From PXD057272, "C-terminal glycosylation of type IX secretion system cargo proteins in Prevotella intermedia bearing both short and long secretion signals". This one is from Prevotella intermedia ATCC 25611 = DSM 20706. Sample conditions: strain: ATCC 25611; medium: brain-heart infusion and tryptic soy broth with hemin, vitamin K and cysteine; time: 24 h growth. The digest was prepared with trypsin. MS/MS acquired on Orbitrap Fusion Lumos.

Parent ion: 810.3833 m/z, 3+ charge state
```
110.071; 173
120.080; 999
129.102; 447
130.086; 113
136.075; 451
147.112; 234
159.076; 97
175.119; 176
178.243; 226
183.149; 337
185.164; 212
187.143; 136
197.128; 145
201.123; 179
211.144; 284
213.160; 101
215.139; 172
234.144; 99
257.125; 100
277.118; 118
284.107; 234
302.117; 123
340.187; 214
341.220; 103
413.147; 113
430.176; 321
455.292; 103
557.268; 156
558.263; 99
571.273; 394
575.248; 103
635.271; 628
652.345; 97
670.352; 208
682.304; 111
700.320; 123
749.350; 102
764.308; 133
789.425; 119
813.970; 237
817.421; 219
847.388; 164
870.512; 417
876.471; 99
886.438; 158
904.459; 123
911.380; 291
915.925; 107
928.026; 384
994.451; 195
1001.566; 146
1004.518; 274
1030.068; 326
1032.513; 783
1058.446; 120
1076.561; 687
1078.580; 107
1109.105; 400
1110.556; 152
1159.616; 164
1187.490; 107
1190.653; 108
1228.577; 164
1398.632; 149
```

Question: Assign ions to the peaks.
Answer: 147.112 = y1+ +K, 635.271 = y5+, 764.308 = y6+ +E, 911.380 = y7+ +F, 1058.446 = y8+ +F, 1187.490 = y9+ +E, 994.451 = y16++, 557.268 = b5+, 670.352 = b6+ +L, 817.421 = b7+ +F, 904.459 = b8+ +S, 1032.513 = b9+ +Q, 129.102 = y1-H2O+, 130.086 = y1-NH3+, 571.273 = y5-CH4SO+, 847.388 = y7-CH4SO+, 652.345 = b6-H2O+, 886.438 = b8-H2O+, 789.425 = a7+, 1004.518 = a9+, 340.187 = internal PLE, 120.080 = immonium F

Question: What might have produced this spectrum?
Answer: GDRLDLFSQPLEFFEPDM(ox)EK
Probability: 0.99

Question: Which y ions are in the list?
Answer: y1, y5, y6, y7, y8, y9 and y16.